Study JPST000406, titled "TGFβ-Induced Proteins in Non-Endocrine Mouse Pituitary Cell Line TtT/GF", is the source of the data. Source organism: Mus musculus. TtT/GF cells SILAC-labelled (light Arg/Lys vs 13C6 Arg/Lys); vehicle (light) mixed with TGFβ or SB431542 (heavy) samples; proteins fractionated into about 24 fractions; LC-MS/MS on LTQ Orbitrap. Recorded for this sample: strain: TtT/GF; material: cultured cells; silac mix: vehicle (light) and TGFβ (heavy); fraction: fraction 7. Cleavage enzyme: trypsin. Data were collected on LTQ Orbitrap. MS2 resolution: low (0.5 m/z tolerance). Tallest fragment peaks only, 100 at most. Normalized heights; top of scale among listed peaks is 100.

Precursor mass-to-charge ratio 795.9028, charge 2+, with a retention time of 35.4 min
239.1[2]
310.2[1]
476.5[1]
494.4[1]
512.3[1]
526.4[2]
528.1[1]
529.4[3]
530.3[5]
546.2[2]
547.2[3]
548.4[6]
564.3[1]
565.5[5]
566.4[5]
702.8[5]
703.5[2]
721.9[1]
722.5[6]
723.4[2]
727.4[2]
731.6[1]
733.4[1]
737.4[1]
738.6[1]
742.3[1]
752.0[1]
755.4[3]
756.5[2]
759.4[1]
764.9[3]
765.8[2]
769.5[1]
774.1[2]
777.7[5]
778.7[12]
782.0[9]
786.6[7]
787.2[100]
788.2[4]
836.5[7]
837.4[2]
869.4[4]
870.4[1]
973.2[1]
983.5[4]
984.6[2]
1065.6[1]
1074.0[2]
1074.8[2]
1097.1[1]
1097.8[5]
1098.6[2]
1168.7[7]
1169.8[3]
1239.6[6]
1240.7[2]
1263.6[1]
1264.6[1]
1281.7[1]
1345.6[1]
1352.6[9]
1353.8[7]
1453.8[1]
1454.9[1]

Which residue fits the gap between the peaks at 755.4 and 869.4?
Taking the difference yields 114.0, in agreement with asparagine (N), residue mass 114.0.

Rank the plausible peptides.
- HTLAANFNPVSEER[+6.0201] 0.99

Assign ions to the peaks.
722.5	y6
836.5	y7
983.5	y8
1097.8	y9
1168.7	y10
1239.6	y11
1352.6	y12
755.4	b7
869.4	b8
787.2	parent-H2O²⁺
723.4	y6 isotope
756.5	b7 isotope
837.4	y7 isotope
870.4	b8 isotope
984.6	y8 isotope
1098.6	y9 isotope
1169.8	y10 isotope
1240.7	y11 isotope
1353.8	y12 isotope

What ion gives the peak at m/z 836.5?
Assignment for m/z 836.5: y7, i.e. the last 7 residues (NPVSEER), charge 1+.

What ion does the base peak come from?
m/z 787.2: parent-H2O²⁺, the whole peptide after loss of water.

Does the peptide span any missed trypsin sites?
None.